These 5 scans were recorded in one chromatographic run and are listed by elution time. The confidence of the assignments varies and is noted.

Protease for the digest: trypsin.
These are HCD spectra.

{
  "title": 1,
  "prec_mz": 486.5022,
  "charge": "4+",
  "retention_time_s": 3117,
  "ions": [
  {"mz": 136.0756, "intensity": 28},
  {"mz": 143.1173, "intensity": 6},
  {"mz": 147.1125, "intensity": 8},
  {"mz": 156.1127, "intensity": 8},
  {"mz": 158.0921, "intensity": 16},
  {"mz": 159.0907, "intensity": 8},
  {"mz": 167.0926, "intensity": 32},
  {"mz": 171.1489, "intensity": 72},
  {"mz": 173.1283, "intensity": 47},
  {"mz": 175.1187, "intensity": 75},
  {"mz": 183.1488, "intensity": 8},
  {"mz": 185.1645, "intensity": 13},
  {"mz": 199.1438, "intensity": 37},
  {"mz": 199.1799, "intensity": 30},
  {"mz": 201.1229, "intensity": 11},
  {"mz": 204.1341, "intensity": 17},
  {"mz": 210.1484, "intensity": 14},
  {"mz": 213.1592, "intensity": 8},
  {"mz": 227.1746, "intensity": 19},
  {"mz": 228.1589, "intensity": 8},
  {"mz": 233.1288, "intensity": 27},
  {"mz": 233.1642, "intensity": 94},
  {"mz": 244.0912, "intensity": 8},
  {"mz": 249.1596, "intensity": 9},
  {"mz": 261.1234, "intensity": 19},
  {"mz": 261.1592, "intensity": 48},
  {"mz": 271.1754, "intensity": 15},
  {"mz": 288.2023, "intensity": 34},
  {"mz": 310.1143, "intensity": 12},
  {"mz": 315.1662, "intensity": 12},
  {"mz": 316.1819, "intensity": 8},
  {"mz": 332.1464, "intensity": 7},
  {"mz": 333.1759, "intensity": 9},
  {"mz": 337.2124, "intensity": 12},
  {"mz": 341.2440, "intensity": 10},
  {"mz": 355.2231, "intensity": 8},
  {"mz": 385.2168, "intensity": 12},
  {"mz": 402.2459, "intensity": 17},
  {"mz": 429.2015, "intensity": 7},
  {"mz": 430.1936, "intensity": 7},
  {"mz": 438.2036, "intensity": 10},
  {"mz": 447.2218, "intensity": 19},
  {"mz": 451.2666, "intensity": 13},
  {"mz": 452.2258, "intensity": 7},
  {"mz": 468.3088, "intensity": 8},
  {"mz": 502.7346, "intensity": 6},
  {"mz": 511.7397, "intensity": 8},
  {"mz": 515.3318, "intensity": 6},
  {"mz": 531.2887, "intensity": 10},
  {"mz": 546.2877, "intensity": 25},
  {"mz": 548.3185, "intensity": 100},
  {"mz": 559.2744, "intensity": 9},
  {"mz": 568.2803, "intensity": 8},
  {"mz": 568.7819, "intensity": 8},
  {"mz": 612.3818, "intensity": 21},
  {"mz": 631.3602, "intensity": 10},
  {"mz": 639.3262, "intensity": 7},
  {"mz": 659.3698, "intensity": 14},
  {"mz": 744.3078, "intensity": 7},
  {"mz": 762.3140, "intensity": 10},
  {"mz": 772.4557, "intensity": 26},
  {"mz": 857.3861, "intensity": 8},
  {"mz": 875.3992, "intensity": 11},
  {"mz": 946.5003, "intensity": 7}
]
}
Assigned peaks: {"y1": 175.1187, "y2": 288.2023, "y3": 451.2666, "y4": 548.3185, "b2": 261.1592, "b9(2+)": 568.2803, "y1-NH3": 158.0921, "y2-NH3": 271.1754, "y4-NH3": 531.2887, "y5-CH4SO": 631.3602, "y8-CH4SO": 946.5003, "b9-H2O(2+)": 559.2744, "a2": 233.1642, "imm Y": 136.0756, "b9(2+) 13C": 568.7819}
First choice: LFLLDHH[Carbamidomethyl]DSIM[Oxidation]PYLR - 25% / LFLLDH[Carbamidomethyl]HDSIM[Oxidation]PYLR - 25% / LFLLD[Carbamidomethyl]HHDSIM[Oxidation]PYLR - 5% / LFLLDHHD[Carbamidomethyl]SIM[Oxidation]PYLR - 5% / none of these - 40%
The peaks do not settle the modification site.

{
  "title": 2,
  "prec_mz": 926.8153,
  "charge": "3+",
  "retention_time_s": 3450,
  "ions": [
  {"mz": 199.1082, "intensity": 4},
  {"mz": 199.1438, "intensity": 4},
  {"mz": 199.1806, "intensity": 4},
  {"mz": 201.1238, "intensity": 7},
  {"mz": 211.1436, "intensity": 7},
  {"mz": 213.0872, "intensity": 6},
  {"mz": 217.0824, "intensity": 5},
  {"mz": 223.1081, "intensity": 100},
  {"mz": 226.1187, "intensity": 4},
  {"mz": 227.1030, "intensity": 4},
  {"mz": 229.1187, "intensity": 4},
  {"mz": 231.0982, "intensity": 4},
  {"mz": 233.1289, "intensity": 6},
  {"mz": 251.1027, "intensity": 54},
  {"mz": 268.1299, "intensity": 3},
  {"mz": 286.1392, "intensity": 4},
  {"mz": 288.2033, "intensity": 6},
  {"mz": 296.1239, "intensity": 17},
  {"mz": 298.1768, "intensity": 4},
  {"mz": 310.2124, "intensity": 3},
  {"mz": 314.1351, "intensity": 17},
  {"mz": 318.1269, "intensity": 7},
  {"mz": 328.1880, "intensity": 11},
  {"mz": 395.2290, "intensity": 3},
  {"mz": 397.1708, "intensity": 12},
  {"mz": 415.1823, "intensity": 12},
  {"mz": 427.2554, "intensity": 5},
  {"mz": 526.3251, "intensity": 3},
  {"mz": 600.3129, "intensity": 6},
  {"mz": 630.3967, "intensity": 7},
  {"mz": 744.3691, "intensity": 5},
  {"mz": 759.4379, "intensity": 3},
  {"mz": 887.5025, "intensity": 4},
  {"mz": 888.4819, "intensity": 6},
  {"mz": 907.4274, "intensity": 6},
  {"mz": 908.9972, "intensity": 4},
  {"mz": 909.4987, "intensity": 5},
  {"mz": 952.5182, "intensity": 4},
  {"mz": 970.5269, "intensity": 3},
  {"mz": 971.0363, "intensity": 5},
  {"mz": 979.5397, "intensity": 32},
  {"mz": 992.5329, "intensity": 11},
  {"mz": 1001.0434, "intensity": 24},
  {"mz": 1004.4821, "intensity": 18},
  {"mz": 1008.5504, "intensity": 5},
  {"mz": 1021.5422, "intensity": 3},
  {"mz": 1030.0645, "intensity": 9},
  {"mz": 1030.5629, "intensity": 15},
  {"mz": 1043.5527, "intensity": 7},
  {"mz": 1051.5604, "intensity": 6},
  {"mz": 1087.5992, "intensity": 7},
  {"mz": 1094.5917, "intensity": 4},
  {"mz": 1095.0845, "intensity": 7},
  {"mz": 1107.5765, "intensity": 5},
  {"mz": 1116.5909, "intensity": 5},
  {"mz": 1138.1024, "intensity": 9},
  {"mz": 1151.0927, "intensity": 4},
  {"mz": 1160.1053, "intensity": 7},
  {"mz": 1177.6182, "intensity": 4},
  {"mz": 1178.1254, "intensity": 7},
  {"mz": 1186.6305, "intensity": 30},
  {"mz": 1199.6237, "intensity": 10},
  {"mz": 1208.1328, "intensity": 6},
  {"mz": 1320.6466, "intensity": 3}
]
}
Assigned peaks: nothing assigned
First choice: none found

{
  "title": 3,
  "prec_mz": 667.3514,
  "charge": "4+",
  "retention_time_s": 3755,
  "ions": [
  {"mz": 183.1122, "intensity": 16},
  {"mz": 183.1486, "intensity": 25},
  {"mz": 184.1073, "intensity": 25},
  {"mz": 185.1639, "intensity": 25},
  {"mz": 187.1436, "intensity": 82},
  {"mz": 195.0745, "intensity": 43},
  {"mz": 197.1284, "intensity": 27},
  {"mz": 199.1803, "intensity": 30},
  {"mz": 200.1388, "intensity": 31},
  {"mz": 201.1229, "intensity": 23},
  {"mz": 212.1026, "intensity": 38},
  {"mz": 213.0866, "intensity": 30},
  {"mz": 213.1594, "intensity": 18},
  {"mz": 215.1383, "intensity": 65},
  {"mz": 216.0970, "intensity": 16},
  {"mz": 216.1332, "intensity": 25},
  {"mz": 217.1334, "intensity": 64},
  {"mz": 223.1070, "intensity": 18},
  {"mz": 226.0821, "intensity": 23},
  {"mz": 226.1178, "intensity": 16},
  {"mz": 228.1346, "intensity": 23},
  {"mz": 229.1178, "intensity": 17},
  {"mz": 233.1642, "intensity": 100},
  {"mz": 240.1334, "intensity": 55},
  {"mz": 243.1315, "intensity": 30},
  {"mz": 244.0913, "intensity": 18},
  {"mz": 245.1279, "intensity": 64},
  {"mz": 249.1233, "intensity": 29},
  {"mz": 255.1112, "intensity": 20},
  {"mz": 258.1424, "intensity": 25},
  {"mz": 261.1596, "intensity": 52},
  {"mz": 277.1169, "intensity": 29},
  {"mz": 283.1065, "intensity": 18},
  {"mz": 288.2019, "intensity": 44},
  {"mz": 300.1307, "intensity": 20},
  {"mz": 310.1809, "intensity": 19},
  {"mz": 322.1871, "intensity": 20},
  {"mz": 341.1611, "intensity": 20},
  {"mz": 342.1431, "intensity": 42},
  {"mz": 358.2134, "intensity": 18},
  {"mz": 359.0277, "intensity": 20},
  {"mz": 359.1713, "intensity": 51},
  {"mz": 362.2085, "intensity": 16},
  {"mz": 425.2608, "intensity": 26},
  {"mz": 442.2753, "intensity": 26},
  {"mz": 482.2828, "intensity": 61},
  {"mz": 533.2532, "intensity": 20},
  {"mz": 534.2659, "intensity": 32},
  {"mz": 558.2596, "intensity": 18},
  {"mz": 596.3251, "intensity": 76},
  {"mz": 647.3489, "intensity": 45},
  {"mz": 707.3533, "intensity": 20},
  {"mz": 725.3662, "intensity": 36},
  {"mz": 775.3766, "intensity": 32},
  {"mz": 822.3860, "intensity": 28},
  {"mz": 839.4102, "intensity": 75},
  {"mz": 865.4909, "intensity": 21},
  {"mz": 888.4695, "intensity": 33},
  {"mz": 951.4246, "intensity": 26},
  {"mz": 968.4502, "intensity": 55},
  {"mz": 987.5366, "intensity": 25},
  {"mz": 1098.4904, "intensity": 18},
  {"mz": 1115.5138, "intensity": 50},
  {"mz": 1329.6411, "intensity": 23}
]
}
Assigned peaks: {"y2": 288.2019, "y3": 425.2608, "y4": 482.2828, "y5": 596.3251, "y6": 725.3662, "y7": 839.4102, "y8": 968.4502, "y9": 1115.5138, "y9(2+)": 558.2596, "y11": 1329.6411, "b2": 212.1026, "b3": 359.1713, "y6-H2O": 707.3533, "y7-NH3": 822.3860, "y8-NH3": 951.4246, "y9-NH3": 1098.4904, "b2-NH3": 195.0745, "b3-H2O": 341.1611, "b3-NH3": 342.1431, "a2": 184.1073, "int PFL": 358.2134, "int FLT": 362.2085}
First choice: NPFLFKSNKFLTLFENENGHIR selected as M+1 - 75% / NPFLFKSN[Deamidated]KFLTLFENENGHIR - 20%
Deamidation and a 13C precursor both add about 1 Da.

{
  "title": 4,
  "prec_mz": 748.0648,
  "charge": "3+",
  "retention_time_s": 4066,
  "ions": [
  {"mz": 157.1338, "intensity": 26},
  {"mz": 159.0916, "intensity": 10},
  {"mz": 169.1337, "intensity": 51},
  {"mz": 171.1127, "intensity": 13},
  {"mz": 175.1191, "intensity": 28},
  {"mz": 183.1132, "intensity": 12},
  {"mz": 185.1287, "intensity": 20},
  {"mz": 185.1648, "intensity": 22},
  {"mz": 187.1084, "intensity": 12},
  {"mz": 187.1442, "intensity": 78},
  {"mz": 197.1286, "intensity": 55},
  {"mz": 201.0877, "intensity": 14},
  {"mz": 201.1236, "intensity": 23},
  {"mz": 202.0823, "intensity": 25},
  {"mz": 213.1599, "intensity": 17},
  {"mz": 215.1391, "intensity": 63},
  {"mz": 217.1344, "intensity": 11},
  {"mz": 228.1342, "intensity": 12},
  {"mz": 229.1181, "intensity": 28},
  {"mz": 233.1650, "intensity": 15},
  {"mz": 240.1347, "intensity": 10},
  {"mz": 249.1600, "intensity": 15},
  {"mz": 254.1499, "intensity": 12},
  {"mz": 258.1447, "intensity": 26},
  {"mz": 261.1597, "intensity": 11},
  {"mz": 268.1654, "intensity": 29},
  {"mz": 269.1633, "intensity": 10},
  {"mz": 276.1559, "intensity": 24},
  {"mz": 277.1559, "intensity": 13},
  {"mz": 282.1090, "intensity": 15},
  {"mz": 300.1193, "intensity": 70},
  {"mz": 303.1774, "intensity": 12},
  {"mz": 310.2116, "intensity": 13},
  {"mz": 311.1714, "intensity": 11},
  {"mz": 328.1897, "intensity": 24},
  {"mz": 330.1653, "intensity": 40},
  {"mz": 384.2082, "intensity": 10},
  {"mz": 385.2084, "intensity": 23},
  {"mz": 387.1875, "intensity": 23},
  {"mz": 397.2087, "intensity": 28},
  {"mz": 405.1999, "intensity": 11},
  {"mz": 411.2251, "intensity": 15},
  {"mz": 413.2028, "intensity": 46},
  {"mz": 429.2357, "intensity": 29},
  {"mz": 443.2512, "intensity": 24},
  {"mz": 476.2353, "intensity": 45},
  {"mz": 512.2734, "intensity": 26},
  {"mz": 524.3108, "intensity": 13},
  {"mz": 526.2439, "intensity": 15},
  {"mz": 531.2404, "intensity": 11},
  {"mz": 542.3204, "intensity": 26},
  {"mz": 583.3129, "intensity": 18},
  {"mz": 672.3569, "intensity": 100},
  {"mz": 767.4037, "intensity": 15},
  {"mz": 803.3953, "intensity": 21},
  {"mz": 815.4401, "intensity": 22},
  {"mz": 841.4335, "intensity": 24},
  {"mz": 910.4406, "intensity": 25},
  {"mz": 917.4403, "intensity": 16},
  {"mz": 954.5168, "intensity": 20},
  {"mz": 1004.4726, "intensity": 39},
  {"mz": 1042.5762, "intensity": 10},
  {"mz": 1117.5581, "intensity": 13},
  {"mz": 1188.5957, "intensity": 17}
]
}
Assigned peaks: {"y2": 276.1559, "y3": 405.1999, "y4": 476.2353, "y6": 672.3569, "y7": 803.3953, "y8": 917.4403, "y9": 1004.4726, "y10": 1117.5581, "y11": 1188.5957, "b2": 215.1391, "b4": 443.2512, "b5": 542.3204, "b8": 841.4335, "b9": 954.5168, "y2-H2O": 258.1447, "y3-H2O": 387.1875, "b2-H2O": 197.1286, "b3-H2O": 310.2116, "b5-H2O": 524.3108, "a2": 187.1442, "int AL-CO": 157.1338, "int VA": 171.1127, "int LS-H2O": 183.1132, "int AL": 185.1287, "int LV-CO": 185.1648, "int AE": 201.0877, "int LS": 201.1236, "int SN": 202.0823, "int LV": 213.1599, "int LD": 229.1181, "int PVA": 268.1654, "int PSD-H2O": 282.1090, "int PSD": 300.1193, "int LDV": 328.1897, "int TLD": 330.1653, "int PVAE": 397.2087, "int PSDL": 413.2028, "int TLDV": 429.2357, "int PSDLV": 512.2734, "int PSDLVA": 583.3129}
First choice: ITLDVPSDLVALSNMPVAEEK selected as M+1 - 99%
Share of listed intensity explained: 76%
Backbone bonds with an ion: 14 of 20
Residues whose order the peaks leave open: I1-T2, L3-D4, P6-D8, P16-V17, E20-K21

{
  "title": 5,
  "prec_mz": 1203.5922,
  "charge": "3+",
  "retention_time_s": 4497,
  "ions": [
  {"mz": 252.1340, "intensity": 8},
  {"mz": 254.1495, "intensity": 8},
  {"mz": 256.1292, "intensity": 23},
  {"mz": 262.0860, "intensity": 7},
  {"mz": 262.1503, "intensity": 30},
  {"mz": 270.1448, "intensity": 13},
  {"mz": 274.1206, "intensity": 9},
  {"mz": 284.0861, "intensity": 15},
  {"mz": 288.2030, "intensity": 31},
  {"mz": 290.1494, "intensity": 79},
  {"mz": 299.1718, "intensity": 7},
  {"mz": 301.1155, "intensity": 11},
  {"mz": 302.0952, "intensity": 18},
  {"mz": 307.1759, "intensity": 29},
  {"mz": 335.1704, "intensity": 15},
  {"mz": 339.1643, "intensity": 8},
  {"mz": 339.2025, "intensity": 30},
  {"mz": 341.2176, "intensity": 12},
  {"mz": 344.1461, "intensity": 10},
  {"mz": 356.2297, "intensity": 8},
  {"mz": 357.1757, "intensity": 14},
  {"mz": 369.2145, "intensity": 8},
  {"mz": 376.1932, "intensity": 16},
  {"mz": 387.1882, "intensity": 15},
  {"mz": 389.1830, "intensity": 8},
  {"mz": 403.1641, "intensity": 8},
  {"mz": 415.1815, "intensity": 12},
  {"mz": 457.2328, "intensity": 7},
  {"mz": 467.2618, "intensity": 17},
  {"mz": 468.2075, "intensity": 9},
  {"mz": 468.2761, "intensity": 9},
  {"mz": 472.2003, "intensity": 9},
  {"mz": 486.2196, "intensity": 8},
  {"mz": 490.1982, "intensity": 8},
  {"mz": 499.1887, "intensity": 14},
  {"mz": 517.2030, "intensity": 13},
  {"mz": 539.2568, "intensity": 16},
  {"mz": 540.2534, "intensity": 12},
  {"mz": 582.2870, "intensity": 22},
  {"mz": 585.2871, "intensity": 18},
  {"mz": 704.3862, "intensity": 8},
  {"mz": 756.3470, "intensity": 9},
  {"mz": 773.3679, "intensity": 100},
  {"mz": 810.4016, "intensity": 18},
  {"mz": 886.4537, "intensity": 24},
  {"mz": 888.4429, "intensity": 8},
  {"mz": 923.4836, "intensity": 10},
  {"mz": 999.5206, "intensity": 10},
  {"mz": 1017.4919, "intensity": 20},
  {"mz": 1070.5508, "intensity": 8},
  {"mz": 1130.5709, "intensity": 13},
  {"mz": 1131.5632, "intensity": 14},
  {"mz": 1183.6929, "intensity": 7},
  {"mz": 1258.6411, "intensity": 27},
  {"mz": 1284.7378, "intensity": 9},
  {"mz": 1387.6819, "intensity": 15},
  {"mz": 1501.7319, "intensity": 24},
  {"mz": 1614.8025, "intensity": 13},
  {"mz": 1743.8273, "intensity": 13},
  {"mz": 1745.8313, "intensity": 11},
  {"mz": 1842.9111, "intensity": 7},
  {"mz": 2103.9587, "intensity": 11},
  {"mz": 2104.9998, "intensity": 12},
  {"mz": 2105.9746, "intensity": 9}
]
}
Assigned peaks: {"y2": 262.1503, "y3": 376.1932, "y4": 539.2568, "y6": 773.3679, "y6(2+)": 387.1882, "y7": 886.4537, "y8": 1017.4919, "y9": 1130.5709, "y11": 1258.6411, "y12": 1387.6819, "y13": 1501.7319, "y14": 1614.8025, "y16": 1842.9111, "b2": 335.1704, "y6-NH3": 756.3470, "a2": 307.1759, "int NEG": 301.1155, "int DLD": 344.1461, "int LQD": 357.1757, "int QDLD": 472.2003, "int EINE": 486.2196}
First choice: [Carbamyl]-KYP[Oxidation]QLQDLDLFVSC[Carbamidomethyl]VEINEGALMLPHYNSR - 40% / none of these - 60%